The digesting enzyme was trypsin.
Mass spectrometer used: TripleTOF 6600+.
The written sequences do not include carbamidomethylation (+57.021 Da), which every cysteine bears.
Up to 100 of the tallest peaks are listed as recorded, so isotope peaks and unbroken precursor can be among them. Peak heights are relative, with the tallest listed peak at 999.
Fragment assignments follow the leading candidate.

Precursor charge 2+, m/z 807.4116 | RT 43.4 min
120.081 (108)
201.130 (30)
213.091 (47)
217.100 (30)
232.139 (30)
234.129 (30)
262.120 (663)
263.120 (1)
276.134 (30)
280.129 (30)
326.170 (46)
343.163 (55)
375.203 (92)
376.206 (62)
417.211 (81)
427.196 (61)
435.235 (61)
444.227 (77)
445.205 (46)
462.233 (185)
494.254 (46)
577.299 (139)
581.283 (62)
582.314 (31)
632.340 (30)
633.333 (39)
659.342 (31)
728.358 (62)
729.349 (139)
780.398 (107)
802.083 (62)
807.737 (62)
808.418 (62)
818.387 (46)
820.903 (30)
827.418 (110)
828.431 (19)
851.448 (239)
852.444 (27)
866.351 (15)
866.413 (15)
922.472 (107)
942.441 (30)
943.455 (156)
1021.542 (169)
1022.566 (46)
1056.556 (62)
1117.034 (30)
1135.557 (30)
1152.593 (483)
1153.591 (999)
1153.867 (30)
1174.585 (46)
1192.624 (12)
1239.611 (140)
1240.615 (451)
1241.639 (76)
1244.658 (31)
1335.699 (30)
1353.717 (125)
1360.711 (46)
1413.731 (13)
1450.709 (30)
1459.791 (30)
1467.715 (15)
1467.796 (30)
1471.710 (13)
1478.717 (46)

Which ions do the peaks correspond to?
232.139 (y2 +GR), 581.283 (y5 +FAM), 728.358 (y6 +F), 827.418 (y7 +V), 942.441 (y8 +D), 1152.593 (y10 +PI), 1239.611 (y11 +S), 262.120 (b2 +FN), 375.203 (b3 +L), 462.233 (b4 +S), 1135.557 (y10-NH3), 444.227 (b4-H2O), 445.205 (b4-NH3), 326.170 (internal PID), 120.081 (imm. F)

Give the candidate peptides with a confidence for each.
FNLSPIDVFFAMGR
Match confidence: 99%

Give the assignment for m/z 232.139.
The peak at m/z 232.139 is y2: the last 2 residues (GR), charge 1+.

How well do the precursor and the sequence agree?
The expected m/z is 807.4109, making the error +0.9 ppm.